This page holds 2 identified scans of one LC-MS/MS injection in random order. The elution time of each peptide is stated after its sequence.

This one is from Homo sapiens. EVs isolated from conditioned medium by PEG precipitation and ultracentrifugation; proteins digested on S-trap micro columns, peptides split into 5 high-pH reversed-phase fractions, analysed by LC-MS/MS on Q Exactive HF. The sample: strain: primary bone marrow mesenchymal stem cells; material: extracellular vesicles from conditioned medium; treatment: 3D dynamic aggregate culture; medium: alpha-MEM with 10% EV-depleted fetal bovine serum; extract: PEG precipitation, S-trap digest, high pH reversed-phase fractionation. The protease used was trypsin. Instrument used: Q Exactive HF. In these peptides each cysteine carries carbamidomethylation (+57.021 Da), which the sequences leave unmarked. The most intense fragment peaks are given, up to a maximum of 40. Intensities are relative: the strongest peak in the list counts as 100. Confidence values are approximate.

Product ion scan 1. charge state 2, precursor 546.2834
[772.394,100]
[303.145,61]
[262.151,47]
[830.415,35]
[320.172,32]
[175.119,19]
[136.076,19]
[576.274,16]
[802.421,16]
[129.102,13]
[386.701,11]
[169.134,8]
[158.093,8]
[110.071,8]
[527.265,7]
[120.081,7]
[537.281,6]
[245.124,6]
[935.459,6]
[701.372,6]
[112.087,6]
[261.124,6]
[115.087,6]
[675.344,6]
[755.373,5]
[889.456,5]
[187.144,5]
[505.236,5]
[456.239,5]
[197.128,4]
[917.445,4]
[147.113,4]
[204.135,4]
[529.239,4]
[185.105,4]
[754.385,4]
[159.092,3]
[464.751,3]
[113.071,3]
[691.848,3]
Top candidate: YRPVAGGESR (secure)
Peak annotations:
- 175.119: y1
- 262.151: y2
- 505.236: y5
- 576.274: y6
- 675.344: y7
- 772.394: y8
- 386.701: y8^2
- 464.751: y9^2
- 320.172: b2
- 701.372: b7
- 830.415: b8
- 917.445: b9
- 158.093: y1-NH3
- 245.124: y2-NH3
- 754.385: y8-H2O
- 755.373: y8-NH3
- 456.239: y9-NH3^2
- 303.145: b2-NH3
- 802.421: a8
- 889.456: a9
- 537.281: parent-H2O^2
- 169.134: int(PV-CO)
- 197.128: int(PV)
- 112.087: Imm-R-NH3
- 136.076: Imm-Y
Recorded at 18.2 min

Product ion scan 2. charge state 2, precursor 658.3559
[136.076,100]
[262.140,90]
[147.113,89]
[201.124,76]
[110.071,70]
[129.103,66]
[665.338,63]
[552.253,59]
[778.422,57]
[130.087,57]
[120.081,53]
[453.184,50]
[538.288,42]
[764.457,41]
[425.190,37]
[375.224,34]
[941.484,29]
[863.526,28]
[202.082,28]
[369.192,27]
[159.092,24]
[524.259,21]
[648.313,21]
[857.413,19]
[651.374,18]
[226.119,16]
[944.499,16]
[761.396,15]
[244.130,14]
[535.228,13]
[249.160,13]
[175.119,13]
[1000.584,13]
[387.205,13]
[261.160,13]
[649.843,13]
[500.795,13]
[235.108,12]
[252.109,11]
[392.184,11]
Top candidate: SNNHVLIYLDK (secure)
Peak annotations:
- 147.113: y1
- 262.140: y2
- 375.224: y3
- 538.288: y4
- 651.374: y5
- 764.457: y6
- 863.526: y7
- 1000.584: y8
- 500.795: y8^2
- 202.082: b2
- 453.184: b4
- 552.253: b5
- 665.338: b6
- 778.422: b7
- 941.484: b8
- 129.103: y1-H2O
- 130.087: y1-NH3
- 244.130: y2-H2O
- 535.228: b5-NH3
- 648.313: b6-NH3
- 761.396: b7-NH3
- 425.190: a4
- 524.259: a5
- 649.843: parent-NH3^2
- 252.109: int(NH)
- 392.184: int(YLD)
- 110.071: Imm-H
- 136.076: Imm-Y
Recorded at 28.1 min